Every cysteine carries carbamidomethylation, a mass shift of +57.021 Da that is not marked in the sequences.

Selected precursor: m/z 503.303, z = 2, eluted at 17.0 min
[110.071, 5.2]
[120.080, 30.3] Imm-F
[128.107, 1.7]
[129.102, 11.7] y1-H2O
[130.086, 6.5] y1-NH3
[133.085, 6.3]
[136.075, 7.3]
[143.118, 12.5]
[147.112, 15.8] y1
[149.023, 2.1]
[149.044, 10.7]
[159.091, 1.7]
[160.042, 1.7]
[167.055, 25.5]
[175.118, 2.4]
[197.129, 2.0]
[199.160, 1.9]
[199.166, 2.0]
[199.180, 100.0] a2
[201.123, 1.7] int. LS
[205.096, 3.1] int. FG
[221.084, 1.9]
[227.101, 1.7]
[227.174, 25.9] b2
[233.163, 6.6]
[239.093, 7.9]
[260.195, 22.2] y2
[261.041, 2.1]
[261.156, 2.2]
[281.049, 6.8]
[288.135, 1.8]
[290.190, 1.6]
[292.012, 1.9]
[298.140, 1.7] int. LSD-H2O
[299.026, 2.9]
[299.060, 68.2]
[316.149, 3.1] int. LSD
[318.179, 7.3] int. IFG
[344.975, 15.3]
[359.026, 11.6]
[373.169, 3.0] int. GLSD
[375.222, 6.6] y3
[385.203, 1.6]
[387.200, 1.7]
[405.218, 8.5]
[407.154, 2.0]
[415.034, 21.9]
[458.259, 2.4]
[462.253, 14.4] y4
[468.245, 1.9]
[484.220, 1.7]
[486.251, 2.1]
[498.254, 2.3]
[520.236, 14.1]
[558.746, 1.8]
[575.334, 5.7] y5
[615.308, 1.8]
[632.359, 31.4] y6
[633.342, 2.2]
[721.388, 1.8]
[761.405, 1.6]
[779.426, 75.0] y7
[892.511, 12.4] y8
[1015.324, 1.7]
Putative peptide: IIFGLSDLK
Certainty: 0.99
PTMs: none
Matched intensity: 57%
Bond coverage: 8 of 8
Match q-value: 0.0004
Protein: Probable ATP-dependent RNA helicase ddx27 (ddx27, Q54TJ4)
Protein positions: 454-462
Residues the ladder does not order: none

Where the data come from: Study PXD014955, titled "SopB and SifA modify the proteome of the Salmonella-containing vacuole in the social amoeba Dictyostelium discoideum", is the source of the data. Species listed for the study: Dictyostelium discoideum and Salmonella enterica subsp. enterica serovar Typhimurium str. 14028S. Sample conditions: fraction: gel slice 3. enzyme=trypsin. Instrument: Q Exactive, HCD.